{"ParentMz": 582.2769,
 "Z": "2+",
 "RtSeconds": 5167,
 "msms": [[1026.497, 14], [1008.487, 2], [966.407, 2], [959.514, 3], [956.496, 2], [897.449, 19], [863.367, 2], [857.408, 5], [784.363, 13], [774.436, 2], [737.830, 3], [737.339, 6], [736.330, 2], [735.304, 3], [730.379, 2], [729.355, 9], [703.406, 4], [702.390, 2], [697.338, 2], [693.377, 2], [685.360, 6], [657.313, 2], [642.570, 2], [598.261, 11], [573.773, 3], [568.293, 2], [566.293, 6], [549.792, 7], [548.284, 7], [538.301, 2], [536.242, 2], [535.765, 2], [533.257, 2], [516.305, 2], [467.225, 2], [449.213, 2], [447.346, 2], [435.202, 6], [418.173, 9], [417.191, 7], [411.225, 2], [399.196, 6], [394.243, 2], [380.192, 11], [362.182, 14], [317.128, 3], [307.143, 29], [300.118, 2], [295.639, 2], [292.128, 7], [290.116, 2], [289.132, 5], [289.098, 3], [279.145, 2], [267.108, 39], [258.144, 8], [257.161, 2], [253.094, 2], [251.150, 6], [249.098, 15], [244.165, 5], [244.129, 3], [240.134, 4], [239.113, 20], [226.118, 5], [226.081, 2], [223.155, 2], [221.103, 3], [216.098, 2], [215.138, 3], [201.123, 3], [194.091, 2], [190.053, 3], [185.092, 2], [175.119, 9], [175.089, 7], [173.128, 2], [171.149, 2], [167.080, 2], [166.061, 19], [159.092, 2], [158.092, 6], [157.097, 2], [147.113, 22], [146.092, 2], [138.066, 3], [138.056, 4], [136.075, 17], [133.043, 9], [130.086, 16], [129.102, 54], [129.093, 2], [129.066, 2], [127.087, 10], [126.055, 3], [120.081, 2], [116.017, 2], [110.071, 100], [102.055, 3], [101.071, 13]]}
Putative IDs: {"HEISVYQC[+57.0215]K": 0.99}
Calculated mass: 1162.5441 Da
Precursor mass error: -4.2 ppm
Share of listed intensity explained: 70%
Cleavages seen: 8 of 8
Taxon: Homo sapiens
What each peak is: 101.071: immonium Q | 102.055: immonium E | 110.071: immonium H | 129.102: y_1-H2O | 130.086: y_1-NH3 | 133.043: immonium C(cam) | 136.075: immonium Y | 147.113: y_1 | 173.128: int(IS-CO) | 201.123: int(IS) | 239.113: a_2 | 249.098: b_2-H2O | 267.108: b_2 | 289.098: int(QC[+57.0215]) | 289.132: y_2-H2O | 290.116: y_2-NH3 | 292.128: int(YQ) | 307.143: y_2 | 362.182: b_3-H2O | 380.192: b_3 | 417.191: y_3-H2O | 418.173: y_3-NH3 | 435.202: y_3 | 449.213: b_4-H2O | 467.225: b_4 | 538.301: a_5 | 548.284: b_5-H2O | 566.293: b_5 | 598.261: y_4 | 697.338: y_5 | 729.355: b_6 | 784.363: y_6 | 857.408: b_7 | 897.449: y_7 | 1008.487: y_8-H2O | 1026.497: y_8

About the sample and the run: Species of origin: Homo sapiens. Fragmented by HCD.